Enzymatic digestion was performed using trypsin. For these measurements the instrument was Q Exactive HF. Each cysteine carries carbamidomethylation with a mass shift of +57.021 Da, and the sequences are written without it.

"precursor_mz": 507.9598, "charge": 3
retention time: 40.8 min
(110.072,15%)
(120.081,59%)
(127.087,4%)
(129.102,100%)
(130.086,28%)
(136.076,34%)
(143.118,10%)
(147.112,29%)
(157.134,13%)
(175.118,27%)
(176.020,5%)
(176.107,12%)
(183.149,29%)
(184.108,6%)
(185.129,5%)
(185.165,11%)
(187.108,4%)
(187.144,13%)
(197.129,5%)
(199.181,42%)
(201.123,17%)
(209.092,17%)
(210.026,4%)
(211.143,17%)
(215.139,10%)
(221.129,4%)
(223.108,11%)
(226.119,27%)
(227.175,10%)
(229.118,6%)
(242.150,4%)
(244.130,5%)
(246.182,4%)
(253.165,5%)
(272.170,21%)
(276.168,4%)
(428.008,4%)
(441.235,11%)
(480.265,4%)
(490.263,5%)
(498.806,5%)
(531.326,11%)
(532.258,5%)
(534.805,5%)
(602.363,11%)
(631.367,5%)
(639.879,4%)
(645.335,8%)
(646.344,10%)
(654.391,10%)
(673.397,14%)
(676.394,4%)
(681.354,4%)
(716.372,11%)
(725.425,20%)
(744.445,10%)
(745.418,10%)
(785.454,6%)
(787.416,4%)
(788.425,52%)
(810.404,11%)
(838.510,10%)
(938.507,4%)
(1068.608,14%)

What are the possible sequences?
DKPLTEIAGHTIVK
P(correct): 99%

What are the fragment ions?
  110.072 imm H
  129.102 y1-H2O
  130.086 y1-NH3
  147.112 y1
  226.119 b2-H2O
  244.130 b2
  246.182 y2
  534.805 y10^2+
  631.367 y12-NH3^2+
  639.879 y12^2+
  654.391 y6
  725.425 y7
  838.510 y8
  1068.608 y10